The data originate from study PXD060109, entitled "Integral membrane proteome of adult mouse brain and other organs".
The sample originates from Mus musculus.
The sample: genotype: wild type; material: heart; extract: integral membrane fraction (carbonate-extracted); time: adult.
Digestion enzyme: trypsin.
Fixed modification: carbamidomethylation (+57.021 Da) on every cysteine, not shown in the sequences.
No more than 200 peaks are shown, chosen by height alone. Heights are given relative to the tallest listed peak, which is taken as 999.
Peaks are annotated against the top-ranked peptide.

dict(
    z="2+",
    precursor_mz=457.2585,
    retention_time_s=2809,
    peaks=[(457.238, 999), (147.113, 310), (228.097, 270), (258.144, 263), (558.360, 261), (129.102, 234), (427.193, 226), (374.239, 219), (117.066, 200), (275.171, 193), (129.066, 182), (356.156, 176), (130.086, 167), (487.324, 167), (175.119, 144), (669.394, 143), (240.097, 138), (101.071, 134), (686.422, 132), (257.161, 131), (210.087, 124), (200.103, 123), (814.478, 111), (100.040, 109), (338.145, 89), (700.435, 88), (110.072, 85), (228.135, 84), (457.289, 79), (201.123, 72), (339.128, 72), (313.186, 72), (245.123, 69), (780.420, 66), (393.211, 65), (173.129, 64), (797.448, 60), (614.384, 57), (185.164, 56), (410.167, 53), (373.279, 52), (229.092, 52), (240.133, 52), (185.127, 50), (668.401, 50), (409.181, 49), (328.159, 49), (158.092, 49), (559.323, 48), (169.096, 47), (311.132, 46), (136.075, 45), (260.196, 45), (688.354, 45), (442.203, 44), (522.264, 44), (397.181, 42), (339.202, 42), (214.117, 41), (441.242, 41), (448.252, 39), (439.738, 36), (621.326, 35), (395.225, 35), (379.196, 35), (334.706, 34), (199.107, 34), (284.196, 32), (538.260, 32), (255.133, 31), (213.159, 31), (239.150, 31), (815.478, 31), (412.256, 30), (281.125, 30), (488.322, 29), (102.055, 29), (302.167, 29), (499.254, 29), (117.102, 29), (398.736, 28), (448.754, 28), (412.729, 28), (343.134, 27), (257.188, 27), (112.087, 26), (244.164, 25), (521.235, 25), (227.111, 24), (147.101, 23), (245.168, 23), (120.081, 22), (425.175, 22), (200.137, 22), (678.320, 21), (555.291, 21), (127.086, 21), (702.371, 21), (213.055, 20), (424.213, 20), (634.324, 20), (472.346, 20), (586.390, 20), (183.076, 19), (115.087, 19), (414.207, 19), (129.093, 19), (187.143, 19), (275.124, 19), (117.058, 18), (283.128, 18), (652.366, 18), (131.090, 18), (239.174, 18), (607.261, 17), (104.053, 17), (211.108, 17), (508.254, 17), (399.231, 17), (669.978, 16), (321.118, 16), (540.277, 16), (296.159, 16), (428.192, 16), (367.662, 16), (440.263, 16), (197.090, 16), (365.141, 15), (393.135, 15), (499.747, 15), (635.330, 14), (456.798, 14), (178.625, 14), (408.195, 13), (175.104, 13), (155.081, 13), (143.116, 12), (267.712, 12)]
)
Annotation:
  147.113 y1 +K
  275.171 y2 +Q
  374.239 y3 +V
  487.324 y4 +L
  244.164 y4^2
  558.360 y5 +A
  686.422 y6 +Q
  814.478 y7 +Q
  100.040 b1 +[Formyl]-A
  228.097 b2 +Q
  356.156 b3 +Q
  427.193 b4 +A
  540.277 b5 +L
  129.102 y1-H2O
  130.086 y1-NH3
  257.161 y2-H2O
  258.144 y2-NH3
  669.394 y6-NH3
  797.448 y7-NH3
  399.231 y7-NH3^2
  210.087 b2-H2O
  338.145 b3-H2O
  339.128 b3-NH3
  409.181 b4-H2O
  410.167 b4-NH3
  522.264 b5-H2O
  200.103 a2
  328.159 a3
  448.252 parent-H2O^2
  185.127 int. AL
  185.164 int. LV-CO
  200.137 int. VQ-CO
  213.159 int. LV
  228.135 int. VQ
  284.196 int. ALV
  313.186 int. QAL
  412.256 int. QALV
  441.242 int. QQAL
  101.071 immonium Q
  131.090 y1-NH3 iso1
  428.192 b4 iso1
  448.754 parent-H2O^2 iso1
  815.478 y7 iso1
Hits:
  [Formyl]-AQQALVQK, good, 90%
PTMs: formylation on the N-terminus | Molecular formula: C39H68N12O13 | Monoisotopic mass: 912.5029 Da | Mass error: -0.5 ppm | Share of listed intensity explained: 50% | Bonds covered: 7 of 7 | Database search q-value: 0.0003 | Organism: Mus musculus | Neutral mass: 912.502 Da | Order not fixed by the main ion series: none